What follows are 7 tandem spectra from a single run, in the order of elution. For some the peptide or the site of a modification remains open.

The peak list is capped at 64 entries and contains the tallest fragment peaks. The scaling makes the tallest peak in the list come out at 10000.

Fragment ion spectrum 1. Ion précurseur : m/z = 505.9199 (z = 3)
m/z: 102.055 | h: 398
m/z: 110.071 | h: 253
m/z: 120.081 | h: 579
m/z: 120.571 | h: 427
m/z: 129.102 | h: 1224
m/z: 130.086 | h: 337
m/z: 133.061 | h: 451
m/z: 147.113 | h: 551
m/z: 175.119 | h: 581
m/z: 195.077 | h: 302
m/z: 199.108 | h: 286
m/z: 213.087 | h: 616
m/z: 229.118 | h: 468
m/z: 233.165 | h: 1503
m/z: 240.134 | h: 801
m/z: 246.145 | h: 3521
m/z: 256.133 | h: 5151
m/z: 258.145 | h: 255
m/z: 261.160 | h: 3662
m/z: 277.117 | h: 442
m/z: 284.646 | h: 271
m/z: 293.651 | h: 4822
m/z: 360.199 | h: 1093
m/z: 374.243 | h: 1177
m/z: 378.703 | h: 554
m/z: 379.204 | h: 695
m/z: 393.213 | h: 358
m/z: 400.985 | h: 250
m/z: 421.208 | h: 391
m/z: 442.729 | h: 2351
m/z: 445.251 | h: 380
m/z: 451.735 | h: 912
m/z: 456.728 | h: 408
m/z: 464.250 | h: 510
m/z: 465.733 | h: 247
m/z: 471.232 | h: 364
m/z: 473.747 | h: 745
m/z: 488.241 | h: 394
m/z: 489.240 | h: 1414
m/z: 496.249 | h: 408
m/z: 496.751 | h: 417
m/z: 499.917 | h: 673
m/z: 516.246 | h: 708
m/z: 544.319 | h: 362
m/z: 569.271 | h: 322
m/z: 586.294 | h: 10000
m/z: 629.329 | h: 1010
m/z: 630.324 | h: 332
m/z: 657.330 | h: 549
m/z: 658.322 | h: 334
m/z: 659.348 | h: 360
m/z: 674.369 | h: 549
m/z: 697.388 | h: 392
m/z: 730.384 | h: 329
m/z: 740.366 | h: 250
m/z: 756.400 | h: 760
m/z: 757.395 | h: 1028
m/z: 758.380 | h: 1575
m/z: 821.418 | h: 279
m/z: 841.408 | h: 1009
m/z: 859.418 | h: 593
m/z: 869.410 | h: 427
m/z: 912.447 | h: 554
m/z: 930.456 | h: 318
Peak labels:
m/z 175.119: y1 +R
m/z 360.199: y3 +NA
m/z 489.240: y4 +E
m/z 586.294: y5 +P
m/z 293.651: y5^2
m/z 657.330: y6 +A
m/z 869.410: y8 +E(-h2o)T
m/z 258.145: b2 +EK
m/z 859.418: b7
m/z 930.456: b8 +A
m/z 465.733: b8^2
m/z 471.232: y4-H2O
m/z 569.271: y5-NH3
m/z 284.646: y5-H2O^2
m/z 240.134: b2-H2O
m/z 120.571: b2-H2O^2
m/z 516.246: b4-H2O
m/z 629.329: b5-H2O
m/z 740.366: b6-H2O
m/z 841.408: b7-H2O
m/z 421.208: b7-H2O^2
m/z 912.447: b8-H2O
m/z 456.728: b8-H2O^2
m/z 102.055: a1
m/z 499.917: parent-H2O^3
m/z 758.380: parent^2
m/z 195.077: internal E(-h2o)T-H2O
m/z 213.087: internal E(-h2o)T
m/z 277.117: internal FE
m/z 120.081: imm. F
Best match: EKFEIE(-h2o)TAPENAR
Probability correct: 50%
Next best: EKFE(-h2o)IETAPENAR (confidence 20%); EKFEIET(-h2o)APENAR (confidence 15%)
The doubt is over which residue is modified.

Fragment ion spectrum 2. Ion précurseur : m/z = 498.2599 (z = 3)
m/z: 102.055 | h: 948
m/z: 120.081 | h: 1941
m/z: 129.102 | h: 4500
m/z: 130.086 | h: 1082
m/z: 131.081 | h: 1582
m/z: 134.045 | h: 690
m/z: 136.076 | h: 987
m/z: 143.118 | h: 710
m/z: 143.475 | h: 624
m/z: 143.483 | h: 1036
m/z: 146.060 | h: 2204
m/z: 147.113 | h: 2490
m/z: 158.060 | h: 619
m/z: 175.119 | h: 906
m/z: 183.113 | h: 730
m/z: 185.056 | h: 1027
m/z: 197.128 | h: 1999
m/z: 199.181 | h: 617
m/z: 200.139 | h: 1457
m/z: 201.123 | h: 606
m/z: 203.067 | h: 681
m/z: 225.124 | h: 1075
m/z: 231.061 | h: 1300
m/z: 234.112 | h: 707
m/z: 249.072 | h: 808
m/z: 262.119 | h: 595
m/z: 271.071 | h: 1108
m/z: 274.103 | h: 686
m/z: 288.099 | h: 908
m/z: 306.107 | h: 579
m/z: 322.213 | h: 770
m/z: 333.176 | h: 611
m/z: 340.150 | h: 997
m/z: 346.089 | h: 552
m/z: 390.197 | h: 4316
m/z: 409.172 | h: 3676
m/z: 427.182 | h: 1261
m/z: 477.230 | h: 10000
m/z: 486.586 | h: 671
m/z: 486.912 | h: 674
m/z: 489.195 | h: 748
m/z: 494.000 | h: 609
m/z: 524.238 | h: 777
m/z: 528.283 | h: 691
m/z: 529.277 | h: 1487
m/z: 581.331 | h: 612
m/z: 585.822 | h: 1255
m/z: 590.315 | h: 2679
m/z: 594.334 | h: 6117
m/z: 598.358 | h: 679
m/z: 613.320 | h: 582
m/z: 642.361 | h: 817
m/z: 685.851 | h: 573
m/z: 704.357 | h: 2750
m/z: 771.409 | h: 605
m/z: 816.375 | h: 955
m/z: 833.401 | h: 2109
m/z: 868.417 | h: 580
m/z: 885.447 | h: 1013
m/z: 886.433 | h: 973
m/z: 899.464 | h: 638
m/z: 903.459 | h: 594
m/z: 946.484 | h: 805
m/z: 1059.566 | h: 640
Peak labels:
m/z 147.113: y1 +K
m/z 333.176: y3 +GE
m/z 390.197: y4 +G
m/z 477.230: y5 +S
m/z 590.315: y6 +L
m/z 704.357: y7 +N
m/z 833.401: y8 +E
m/z 946.484: y9 +I
m/z 1059.566: y10 +L
m/z 594.334: y11^2 +K
m/z 306.107: b2 +SW(diox)
m/z 903.459: b7
m/z 129.102: y1-H2O
m/z 130.086: y1-NH3
m/z 816.375: y8-NH3
m/z 585.822: y11-NH3^2
m/z 288.099: b2-H2O
m/z 529.277: b4-H2O
m/z 642.361: b5-H2O
m/z 771.409: b6-H2O
m/z 885.447: b7-H2O
m/z 886.433: b7-NH3
m/z 183.113: internal LS-H2O
m/z 201.123: internal LS
m/z 102.055: imm. E
Best match: SW(diox)KLIENLSGGEK
Probability correct: 90%
Next best: none

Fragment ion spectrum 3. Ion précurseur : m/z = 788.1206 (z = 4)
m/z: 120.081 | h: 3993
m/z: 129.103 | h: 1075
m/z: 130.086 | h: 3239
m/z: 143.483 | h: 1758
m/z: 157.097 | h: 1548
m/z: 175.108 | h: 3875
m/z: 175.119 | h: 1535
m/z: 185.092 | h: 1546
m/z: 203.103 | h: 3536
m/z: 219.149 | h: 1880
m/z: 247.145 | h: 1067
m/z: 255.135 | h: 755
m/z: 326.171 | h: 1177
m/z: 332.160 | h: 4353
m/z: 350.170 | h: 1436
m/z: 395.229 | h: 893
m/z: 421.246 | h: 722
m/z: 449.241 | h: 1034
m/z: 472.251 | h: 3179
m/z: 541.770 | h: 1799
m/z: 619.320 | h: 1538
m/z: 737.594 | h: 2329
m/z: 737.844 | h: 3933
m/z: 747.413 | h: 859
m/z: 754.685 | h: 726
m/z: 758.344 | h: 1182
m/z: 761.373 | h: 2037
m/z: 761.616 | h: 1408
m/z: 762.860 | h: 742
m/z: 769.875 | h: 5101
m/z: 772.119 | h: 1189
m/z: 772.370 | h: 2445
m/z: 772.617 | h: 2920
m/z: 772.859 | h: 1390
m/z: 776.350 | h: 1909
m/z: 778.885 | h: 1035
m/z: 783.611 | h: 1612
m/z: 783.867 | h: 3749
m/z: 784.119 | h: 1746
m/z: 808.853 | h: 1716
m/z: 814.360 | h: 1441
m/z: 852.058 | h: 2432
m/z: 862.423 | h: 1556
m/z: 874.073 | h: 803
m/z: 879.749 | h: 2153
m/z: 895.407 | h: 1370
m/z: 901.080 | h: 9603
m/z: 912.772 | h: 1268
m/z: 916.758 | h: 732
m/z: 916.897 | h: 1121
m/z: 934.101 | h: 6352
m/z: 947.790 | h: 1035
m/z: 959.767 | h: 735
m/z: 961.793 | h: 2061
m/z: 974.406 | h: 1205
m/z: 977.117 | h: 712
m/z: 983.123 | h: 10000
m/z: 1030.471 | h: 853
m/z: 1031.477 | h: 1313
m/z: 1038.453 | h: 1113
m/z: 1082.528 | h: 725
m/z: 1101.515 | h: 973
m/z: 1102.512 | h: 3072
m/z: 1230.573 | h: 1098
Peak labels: -
Best match: unknown

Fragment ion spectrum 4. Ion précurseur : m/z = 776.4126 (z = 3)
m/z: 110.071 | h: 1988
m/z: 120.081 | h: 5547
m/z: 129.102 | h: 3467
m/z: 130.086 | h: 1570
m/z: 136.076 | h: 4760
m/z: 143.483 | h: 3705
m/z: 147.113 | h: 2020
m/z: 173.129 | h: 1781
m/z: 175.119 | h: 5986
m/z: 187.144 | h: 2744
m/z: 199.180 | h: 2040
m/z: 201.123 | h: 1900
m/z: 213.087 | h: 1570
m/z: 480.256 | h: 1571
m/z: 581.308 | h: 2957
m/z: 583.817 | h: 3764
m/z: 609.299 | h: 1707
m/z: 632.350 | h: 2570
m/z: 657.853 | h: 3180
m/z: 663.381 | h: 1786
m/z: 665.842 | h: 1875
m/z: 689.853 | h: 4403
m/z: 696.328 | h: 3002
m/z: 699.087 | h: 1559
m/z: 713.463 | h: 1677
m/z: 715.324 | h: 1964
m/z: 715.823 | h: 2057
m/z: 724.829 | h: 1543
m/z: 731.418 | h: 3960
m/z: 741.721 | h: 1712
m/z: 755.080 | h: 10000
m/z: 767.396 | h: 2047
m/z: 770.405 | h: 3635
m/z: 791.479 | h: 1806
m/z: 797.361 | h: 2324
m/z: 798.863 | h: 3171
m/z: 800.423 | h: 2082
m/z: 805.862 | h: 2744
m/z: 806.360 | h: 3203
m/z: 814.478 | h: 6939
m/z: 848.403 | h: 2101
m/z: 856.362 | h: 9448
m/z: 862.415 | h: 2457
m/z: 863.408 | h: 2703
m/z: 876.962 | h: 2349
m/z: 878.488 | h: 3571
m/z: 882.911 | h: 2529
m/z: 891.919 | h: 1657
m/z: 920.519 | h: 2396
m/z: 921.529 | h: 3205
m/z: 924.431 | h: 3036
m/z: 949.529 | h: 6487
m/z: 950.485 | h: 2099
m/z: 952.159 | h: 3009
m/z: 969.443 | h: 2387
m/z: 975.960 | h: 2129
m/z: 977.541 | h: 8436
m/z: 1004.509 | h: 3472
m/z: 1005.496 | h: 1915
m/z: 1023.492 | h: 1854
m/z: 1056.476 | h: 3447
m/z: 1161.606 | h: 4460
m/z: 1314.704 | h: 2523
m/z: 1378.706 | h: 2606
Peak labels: -
Best match: unknown

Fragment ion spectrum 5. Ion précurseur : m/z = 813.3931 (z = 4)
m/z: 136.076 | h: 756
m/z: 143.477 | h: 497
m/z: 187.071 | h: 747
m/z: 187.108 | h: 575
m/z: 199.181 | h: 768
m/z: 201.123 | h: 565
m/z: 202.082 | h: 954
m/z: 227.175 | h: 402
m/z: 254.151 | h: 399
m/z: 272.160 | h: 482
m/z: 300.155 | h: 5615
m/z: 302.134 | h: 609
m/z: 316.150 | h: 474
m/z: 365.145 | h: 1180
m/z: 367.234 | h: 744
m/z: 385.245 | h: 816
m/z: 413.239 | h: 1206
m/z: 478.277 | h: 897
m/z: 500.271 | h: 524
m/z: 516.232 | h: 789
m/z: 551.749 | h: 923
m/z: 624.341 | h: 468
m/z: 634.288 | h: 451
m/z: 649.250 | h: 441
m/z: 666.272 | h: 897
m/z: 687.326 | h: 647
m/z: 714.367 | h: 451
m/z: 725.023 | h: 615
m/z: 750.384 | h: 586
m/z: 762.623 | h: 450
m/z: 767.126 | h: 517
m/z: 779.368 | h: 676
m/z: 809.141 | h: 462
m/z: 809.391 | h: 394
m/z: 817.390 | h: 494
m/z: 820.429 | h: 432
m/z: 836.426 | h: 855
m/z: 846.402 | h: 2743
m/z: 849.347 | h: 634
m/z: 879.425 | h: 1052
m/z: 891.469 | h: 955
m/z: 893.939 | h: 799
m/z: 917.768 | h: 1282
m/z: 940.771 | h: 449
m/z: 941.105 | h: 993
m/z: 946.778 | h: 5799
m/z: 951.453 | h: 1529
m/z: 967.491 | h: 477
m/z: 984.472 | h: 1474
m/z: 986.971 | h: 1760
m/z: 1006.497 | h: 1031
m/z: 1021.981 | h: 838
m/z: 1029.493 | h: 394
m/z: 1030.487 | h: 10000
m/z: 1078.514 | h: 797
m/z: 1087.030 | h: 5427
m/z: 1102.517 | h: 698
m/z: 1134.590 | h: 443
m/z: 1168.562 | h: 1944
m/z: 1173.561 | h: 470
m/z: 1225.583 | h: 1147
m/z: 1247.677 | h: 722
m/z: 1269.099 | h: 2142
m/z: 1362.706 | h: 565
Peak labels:
m/z 478.277: y3 +W(kyn)LR
m/z 820.429: y6 +NID
m/z 891.469: y7 +A
m/z 1006.497: y8 +D
m/z 1134.590: y9 +K
m/z 1247.677: y10 +L
m/z 624.341: y10^2
m/z 1362.706: y11 +D
m/z 750.384: y12^2 +H
m/z 836.426: y14^2 +TA
m/z 893.939: y15^2 +D
m/z 951.453: y16^2 +D
m/z 986.971: y17^2 +A
m/z 1030.487: y18^2 +S
m/z 687.326: y18^3
m/z 1087.030: y19^2 +I
m/z 725.023: y19^3
m/z 1168.562: y20^2 +Y
m/z 1225.583: y21^2 +N
m/z 817.390: y21^3
m/z 1269.099: y22^2 +S
m/z 846.402: y22^3
m/z 879.425: y23^3 +V
m/z 917.768: y24^3 +D
m/z 946.778: y25^3 +S
m/z 984.472: y26^3 +L
m/z 187.071: b2 +AD
m/z 300.155: b3 +L
m/z 413.239: b4 +L
m/z 500.271: b5 +S
m/z 714.367: b7 +DV
m/z 1078.514: b10 +SNY
m/z 1021.981: y18-NH3^2
m/z 272.160: a3
m/z 385.245: a4
m/z 809.141: parent-NH3^4
m/z 187.108: internal VS
m/z 199.181: internal LL-CO
m/z 201.123: internal LS
m/z 202.082: internal SN
m/z 227.175: internal LL
m/z 302.134: internal SDV
m/z 316.150: internal LSD
m/z 365.145: internal SNY
m/z 136.076: imm. Y
m/z 809.391: parent-NH3^4 iso1
Best match: ADLLSDVSNYISADDTAHDLKDANIDW(kyn)LR
Probability correct: 85%
Next best: none

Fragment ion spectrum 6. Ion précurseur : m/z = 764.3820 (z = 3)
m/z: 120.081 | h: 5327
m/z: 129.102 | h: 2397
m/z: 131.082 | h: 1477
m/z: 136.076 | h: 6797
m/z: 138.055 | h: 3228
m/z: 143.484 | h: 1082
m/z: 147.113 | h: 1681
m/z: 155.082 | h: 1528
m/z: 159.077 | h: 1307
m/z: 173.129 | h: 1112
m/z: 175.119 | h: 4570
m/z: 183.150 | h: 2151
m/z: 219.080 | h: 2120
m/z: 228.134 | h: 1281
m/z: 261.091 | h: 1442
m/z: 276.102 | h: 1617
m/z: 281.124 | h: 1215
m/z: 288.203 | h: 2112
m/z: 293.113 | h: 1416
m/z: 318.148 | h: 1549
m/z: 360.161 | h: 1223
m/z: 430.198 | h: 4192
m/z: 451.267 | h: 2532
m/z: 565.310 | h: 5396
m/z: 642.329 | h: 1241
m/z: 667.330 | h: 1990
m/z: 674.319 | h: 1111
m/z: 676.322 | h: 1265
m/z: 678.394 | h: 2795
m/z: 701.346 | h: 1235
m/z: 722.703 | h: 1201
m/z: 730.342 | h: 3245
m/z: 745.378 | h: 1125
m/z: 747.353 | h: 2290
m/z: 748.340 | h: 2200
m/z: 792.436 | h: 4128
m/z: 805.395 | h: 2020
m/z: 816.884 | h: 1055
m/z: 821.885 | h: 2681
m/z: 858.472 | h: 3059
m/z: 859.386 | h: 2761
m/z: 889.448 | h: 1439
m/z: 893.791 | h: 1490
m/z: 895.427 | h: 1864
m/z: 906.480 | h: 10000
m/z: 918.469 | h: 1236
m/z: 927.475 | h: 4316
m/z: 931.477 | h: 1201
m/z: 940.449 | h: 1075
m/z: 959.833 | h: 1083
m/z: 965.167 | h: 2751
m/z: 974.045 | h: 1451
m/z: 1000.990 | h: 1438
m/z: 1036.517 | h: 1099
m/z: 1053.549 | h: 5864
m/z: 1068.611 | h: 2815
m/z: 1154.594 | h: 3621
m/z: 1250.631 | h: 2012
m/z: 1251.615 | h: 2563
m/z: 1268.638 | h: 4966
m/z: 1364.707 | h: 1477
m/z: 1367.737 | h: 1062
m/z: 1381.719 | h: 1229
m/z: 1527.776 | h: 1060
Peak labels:
m/z 175.119: y1 +R
m/z 288.203: y2 +L
m/z 451.267: y3 +Y
m/z 565.310: y4 +N
m/z 678.394: y5 +L
m/z 792.436: y6 +N
m/z 906.480: y7 +N
m/z 1053.549: y8 +F
m/z 1154.594: y9 +T
m/z 1268.638: y10 +N
m/z 1381.719: y11 +L
m/z 219.080: b2 +AM(ox)
m/z 318.148: b3 +V
m/z 676.322: b6 +IGM(cam)
m/z 747.353: b7 +A
m/z 889.448: y7-NH3
m/z 1036.517: y8-NH3
m/z 1250.631: y10-H2O
m/z 1251.615: y10-NH3
m/z 1364.707: y11-NH3
m/z 155.082: b2-CH4SO
m/z 228.134: internal LN
m/z 120.081: imm. F
m/z 136.076: imm. Y
Best match: AM(ox)VIGM(cam)AYLNTFNNLNYLR
Probability correct: 50%
Next best: none

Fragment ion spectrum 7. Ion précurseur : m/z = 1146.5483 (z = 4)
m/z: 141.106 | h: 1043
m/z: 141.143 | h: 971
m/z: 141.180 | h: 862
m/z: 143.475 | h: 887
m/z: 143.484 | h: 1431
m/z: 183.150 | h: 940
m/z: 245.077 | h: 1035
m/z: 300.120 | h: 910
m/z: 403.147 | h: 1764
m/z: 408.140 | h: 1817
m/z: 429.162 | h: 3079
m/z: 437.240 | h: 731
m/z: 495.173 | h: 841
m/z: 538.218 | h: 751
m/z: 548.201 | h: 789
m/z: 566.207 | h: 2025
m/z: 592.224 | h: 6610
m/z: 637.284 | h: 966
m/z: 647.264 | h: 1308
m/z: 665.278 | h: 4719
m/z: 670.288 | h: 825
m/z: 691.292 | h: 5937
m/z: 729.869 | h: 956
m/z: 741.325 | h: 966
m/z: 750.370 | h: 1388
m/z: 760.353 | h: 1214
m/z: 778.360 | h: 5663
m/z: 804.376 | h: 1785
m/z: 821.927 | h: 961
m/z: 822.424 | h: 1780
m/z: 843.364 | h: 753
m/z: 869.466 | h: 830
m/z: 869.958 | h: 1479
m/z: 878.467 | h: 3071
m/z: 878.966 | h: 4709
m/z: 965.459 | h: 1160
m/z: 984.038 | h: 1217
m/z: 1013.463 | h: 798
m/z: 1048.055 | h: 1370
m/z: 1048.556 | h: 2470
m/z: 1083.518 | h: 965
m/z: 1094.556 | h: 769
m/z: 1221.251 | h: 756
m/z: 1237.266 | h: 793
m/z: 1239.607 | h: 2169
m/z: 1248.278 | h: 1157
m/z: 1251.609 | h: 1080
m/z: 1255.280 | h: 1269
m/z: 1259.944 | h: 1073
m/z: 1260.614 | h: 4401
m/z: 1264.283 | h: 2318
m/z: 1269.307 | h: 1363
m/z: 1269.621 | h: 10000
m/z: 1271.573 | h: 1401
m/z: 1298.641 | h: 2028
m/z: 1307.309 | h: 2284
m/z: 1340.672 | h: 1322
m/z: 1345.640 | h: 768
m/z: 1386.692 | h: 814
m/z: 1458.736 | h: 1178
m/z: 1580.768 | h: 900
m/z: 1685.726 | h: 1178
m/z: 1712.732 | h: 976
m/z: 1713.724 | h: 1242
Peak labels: -
Best match: none found

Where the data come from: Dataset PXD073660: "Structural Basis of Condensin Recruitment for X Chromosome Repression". The sample under study is from Caenorhabditis elegans. The study asks how the C. elegans dosage compensation condensin IDC is recruited to the X chromosomes and identifies SDC-3 as an adaptor binding the DPY-27 elbow. Purified recombinant condensin IDC subcomplexes and SDC-3 fragments were cross-linked with BS3 and analysed by cross-linking mass spectrometry to support cryo-EM structural modelling. The sample: treatment: BS3 cross-linking; dose: 0.5 mM BS3; extract: in-gel trypsin digest of cross-linked bands. Peptides were produced with trypsin as the protease. Run on Orbitrap Ascend.